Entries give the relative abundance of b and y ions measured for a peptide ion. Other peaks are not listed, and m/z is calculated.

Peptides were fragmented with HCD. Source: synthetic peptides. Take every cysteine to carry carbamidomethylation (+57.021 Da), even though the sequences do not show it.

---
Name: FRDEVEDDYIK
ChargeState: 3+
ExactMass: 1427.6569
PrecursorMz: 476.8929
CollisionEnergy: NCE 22
mz_array: [147.113, 260.197, 274.627, 304.177, 324.161, 327.161, 388.682, 391.682, 419.204, 423.260, 441.216, 446.196, 503.709, 538.287, 548.246, 585.241, 641.302, 647.315, 653.314, 776.357, 782.357, 881.425, 891.384, 1006.411, 1169.475]
intensity_array: [120, 110, 140, 20, 150, 50, 130, 60, 40, 90, 50, 40, 20, 150, 1000, 10, 20, 600, 790, 60, 870, 20, 10, 20, 30]
ion: ["y1+", "y2+", "b4++", "b2+", "b5++", "y5++", "b6++", "y6++", "b3+", "y3+", "y7++", "b7++", "b8++", "y4+", "b4+", "b9++", "y10++", "b5+", "y5+", "b6+", "y6+", "y7+", "b7+", "b8+", "b9+"]

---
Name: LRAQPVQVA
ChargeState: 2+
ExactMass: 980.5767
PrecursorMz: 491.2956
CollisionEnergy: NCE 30
mz_array: [189.123, 235.148, 270.192, 283.674, 317.182, 333.208, 341.230, 397.238, 446.772, 469.288, 513.303, 566.341, 665.409, 793.468, 892.536]
intensity_array: [370, 30, 20, 250, 60, 290, 20, 460, 140, 560, 50, 20, 570, 1000, 20]
ion: ["y2+", "b4++", "b2+", "b5++", "y3+", "b6++", "b3+", "b7++", "b8++", "b4+", "y5+", "b5+", "b6+", "b7+", "b8+"]

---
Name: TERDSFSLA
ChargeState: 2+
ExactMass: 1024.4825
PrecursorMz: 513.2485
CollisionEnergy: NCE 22
mz_array: [203.139, 231.098, 290.171, 387.199, 412.183, 468.725, 502.226, 589.258, 736.326, 795.400, 823.358, 936.442]
intensity_array: [290, 20, 50, 20, 130, 300, 10, 30, 210, 30, 1000, 160]
ion: ["y2+", "b2+", "y3+", "b3+", "b7++", "b8++", "b4+", "b5+", "b6+", "y7+", "b7+", "b8+"]